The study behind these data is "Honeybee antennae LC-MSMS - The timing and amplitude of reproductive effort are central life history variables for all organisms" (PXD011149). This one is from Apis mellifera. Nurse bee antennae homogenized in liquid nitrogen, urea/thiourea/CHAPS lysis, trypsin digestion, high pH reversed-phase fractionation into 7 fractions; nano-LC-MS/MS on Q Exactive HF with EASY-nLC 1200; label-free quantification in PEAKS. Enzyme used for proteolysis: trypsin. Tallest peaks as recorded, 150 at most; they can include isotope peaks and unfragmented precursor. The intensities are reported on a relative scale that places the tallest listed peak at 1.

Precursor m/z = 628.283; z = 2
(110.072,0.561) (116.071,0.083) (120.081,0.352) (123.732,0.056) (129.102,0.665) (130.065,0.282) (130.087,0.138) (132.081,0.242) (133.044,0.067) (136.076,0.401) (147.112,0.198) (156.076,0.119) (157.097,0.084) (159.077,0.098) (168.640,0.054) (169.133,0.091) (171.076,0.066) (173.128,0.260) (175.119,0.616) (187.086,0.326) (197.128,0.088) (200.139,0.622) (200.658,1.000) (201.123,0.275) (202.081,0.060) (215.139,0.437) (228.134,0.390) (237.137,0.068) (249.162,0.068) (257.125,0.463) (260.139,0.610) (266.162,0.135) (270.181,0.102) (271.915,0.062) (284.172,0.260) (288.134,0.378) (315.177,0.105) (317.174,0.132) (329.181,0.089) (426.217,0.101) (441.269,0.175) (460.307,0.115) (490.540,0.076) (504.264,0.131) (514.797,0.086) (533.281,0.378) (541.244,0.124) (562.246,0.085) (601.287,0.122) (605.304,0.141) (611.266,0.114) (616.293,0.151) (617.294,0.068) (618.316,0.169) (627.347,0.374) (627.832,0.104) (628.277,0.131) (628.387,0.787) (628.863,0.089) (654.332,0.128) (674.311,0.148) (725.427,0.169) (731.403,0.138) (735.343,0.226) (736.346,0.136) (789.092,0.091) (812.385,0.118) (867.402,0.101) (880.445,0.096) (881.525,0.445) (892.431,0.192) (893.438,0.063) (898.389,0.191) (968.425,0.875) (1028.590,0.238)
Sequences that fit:
1. TWTMMTGYHK (prob. 0.99)
Calculated monoisotopic mass: 1254.5525 Da | Matched intensity: 27% | Neutral mass: 1254.551 Da
Fragment ions:
mz,ion
110.072,immonium H
129.102,y1-H2O
130.087,y1-NH3
136.076,immonium Y
147.112,y1
260.139,a2
266.162,y2-H2O
284.172,y2
288.134,b2
504.264,y4
605.304,y5
867.402,y7
968.425,y8